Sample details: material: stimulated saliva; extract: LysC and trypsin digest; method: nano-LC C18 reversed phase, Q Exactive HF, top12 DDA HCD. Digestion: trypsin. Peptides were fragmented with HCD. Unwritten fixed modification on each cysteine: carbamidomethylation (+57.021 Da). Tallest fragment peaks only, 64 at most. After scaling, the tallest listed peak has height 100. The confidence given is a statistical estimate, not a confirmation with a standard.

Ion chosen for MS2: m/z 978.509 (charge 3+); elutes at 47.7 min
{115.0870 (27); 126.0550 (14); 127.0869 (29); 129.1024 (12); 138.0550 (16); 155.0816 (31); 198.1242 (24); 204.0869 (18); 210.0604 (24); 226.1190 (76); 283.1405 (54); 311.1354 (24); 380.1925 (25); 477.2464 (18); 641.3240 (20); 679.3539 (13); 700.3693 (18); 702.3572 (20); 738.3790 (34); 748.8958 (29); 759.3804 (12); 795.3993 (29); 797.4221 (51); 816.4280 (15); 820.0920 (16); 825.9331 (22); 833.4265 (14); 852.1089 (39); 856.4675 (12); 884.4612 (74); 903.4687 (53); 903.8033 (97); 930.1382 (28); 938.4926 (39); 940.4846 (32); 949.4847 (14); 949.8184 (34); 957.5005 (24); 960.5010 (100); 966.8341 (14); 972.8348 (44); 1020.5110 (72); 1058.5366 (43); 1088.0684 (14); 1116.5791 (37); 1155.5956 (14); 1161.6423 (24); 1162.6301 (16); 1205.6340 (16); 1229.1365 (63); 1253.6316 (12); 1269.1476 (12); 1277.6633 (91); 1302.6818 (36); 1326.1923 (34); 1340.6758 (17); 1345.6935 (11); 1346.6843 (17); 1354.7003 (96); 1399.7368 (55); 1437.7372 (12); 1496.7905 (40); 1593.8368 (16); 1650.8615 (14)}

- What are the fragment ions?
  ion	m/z
y6	641.3240
y7	738.3790
y8	795.3993
y10	1020.5110
y12	1205.6340
y13	1302.6818
y14	1399.7368
y14^2	700.3693
y15	1496.7905
y15^2	748.8958
y16	1593.8368
y16^2	797.4221
y17	1650.8615
y17^2	825.9331
y19^2	938.4926
y22^2	1088.0684
y23^2	1116.5791
y25^2	1229.1365
y26^2	1277.6633
y27^2	1326.1923
y28^2	1354.7003
y28^3	903.4687
b2	226.1190
b3	283.1405
b4	380.1925
b5	477.2464
b7	702.3572
b8	759.3804
b11	1058.5366
b12	1155.5956
b14	1340.6758
b15	1437.7372
b17^2	816.4280
b20^2	957.5005
y1-H2O	129.1024
y26-NH3^2	1269.1476
y28-H2O^2	1345.6935
b19-H2O^2	884.4612
a2	198.1242
precursor-NH3^3	972.8348
internal-GP-CO	127.0869
internal-GP	155.0816
y28^3 13C	903.8033

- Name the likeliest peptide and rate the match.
  PQGPPPQGGNKPQGPPPPGKPQGPPPQGDK (very high, 99%)